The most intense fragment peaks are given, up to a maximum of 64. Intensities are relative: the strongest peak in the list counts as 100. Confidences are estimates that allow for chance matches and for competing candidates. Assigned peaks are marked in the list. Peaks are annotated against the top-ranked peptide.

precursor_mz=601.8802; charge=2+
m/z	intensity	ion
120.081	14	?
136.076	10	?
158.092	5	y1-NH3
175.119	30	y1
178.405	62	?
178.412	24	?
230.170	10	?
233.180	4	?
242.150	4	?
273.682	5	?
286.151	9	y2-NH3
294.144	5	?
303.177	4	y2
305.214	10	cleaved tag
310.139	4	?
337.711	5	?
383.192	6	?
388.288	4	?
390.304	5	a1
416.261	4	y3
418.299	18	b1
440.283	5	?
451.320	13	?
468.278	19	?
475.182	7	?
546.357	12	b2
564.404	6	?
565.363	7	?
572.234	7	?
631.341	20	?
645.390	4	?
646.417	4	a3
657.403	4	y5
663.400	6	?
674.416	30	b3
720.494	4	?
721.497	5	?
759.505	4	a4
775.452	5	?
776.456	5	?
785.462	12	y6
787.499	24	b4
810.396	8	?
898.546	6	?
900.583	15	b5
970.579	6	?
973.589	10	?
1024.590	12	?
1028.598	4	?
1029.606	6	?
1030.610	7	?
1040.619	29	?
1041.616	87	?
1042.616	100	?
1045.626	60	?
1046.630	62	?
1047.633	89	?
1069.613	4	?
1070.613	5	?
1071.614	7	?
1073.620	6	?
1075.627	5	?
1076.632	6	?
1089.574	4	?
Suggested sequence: [TMTpro]-LQQLLQR (85%); alternatively [TMTpro]-LQQILQR (10%)
The I/L forms fit the peaks equally well.
Mods: a TMTpro tag on the N-terminus
Theoretical neutral mass: 1201.7467 Da
Explained intensity: 20%
Bond coverage: 6 of 6
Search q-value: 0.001
Observed mass: 1201.746 Da

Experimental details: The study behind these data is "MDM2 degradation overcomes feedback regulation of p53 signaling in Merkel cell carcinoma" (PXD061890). This sample is of Homo sapiens origin. Enzyme used for proteolysis: trypsin. Instrument = Orbitrap Fusion Lumos; fragmentation = HCD.